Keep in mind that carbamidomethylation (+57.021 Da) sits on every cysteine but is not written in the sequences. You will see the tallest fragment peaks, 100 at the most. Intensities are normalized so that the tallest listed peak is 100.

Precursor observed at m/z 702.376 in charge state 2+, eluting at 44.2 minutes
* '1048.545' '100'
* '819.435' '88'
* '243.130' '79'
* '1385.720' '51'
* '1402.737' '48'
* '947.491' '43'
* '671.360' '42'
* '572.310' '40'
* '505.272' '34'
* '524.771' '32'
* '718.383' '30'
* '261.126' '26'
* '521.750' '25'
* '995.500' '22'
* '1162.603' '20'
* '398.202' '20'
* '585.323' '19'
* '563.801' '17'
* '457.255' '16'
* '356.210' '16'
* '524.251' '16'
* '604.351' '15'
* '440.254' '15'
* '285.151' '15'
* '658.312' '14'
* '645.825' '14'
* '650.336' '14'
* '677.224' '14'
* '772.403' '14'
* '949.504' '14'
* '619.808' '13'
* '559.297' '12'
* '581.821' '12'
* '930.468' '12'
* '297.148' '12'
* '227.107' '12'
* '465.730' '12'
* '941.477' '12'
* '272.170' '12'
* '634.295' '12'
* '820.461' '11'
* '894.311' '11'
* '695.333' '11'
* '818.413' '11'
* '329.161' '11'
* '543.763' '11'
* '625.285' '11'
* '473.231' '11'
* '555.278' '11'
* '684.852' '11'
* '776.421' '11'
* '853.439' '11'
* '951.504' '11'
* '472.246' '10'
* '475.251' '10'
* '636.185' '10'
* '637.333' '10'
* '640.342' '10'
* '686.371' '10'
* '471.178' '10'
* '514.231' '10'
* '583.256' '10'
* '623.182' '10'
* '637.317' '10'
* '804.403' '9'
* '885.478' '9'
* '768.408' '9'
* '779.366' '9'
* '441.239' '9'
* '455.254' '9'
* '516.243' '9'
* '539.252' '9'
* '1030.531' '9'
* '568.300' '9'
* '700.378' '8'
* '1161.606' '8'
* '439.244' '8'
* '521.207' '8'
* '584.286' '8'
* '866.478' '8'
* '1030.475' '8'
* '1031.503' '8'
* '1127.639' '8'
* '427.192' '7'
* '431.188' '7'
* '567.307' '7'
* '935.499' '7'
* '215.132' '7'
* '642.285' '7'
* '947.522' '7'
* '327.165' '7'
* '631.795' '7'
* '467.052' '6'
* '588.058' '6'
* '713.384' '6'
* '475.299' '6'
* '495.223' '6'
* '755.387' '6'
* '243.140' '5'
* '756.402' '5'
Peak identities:
505.272	y4
604.351	y5
718.383	y6
819.435	y7
947.491	y8
1048.545	y9
524.771	y9++
1161.606	y10
645.825	y11++
243.130	b2
356.210	b3
457.255	b4
585.323	b5
686.371	b6
261.126	y2-NH3
930.468	y8-NH3
465.730	y8-NH3++
1030.531	y9-H2O
1031.503	y9-NH3
572.310	y10-H2O++
637.333	y11-NH3++
439.244	b4-H2O
567.307	b5-H2O
568.300	b5-NH3
995.500	b9-H2O
441.239	int. NVNI
Interpretation: IELTQTNVNIMK (prob. 0.99)
Modified residues: none | Elemental formula: C60H106N16O20S | Matched intensity: 43% | Bonds covered: 8 of 11 | Measured neutral mass: 1402.737 Da | Order not fixed by the main ion series: N9-K12

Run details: Proteins were subjected to digestion with trypsin.